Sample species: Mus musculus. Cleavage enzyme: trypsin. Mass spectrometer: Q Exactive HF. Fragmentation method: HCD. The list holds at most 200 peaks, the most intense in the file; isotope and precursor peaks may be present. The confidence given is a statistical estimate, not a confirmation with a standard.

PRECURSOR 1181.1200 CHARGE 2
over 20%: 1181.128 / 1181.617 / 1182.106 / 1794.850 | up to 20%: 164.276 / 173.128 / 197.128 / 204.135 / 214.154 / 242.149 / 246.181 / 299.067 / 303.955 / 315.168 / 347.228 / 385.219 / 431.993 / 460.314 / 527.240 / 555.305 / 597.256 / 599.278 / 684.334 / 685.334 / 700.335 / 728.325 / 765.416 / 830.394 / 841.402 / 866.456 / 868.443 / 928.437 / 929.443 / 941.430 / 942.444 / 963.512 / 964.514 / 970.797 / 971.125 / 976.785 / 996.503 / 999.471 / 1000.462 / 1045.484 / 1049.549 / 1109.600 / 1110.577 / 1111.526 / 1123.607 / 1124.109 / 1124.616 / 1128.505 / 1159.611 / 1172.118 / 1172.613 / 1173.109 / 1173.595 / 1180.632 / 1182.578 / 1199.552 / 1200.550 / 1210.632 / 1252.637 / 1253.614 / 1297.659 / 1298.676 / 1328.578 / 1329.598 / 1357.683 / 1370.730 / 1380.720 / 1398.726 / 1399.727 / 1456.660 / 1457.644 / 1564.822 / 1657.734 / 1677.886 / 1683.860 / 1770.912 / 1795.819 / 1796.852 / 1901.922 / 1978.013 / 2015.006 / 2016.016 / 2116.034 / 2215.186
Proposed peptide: DIRPSDIAQITSTPTSSMLTVK
Confidence: secure, 99%
Calculated monoisotopic mass: 2360.2257 Da | Cleavages seen: 17 of 21 | Organism: Mus musculus
Fragment annotation: 1398.726 b13; 1123.607 y21^2; 1124.109 y21^2 13C; 963.512 y9; 1399.727 b13 13C; 347.228 y3; 684.334 b6; 1109.600 b10; 1172.613 parent-NH3^2; 1210.632 b11; 996.503 b9; 1677.886 y16; 1173.109 parent-NH3^2 13C; 1252.637 y12; 1297.659 b12; 964.514 y9 13C; 2015.006 b19; 1901.922 b18; 2016.016 b19 13C; 385.219 b3; 214.154 int. QI-CO; 460.314 y4; 2116.034 b20; 1172.118 parent-H2O^2; 868.443 b8; 1380.720 b13-H2O; 685.334 b6 13C; 246.181 y2; 942.444 b18-H2O^2; 242.149 int. QI; 1124.616 y21^2 13C2; 1370.730 a13; 1683.860 b16; 1564.822 y15; 1770.912 b17; 765.416 y7; 866.456 y8